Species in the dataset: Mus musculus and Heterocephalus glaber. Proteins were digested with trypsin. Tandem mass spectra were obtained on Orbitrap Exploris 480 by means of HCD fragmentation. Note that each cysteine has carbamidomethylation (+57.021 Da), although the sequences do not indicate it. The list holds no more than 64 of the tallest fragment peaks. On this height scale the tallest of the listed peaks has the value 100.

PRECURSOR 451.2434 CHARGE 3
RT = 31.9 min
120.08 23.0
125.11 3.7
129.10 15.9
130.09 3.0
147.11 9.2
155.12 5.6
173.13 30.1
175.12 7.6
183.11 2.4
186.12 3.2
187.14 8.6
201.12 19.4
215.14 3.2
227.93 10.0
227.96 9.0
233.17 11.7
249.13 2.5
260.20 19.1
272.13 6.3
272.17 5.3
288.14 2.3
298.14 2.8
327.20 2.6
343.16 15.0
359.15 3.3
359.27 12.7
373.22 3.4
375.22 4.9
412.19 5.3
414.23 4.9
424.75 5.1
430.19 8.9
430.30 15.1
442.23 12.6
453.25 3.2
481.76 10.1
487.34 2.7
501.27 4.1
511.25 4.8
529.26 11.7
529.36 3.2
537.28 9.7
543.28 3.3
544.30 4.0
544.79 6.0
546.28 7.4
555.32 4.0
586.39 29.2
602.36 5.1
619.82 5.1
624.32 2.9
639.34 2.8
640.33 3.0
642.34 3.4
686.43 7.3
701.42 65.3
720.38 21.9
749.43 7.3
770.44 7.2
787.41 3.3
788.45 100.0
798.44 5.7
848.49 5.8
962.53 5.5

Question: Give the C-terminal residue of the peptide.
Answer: Arginine (R)

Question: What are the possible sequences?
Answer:
- LFEGGKGNVFQR, 99%

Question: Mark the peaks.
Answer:
ion	m/z
F immonium	120.08
y1	175.12
a2	233.17
y7^2	424.75
y8^2	453.25
y9^2	481.76
y10-18^2	537.28
y10^2	546.28
y11^2	619.82
y6	720.38
Probable second peptide in the scan: LSDGVAVLK/2 at m/z 451.27, with y1 147.11, b2 201.12, y2 260.20, y3 359.27, y4 430.30, b6 543.28, y6 586.39, b7 642.34, y7 701.42, y8 788.45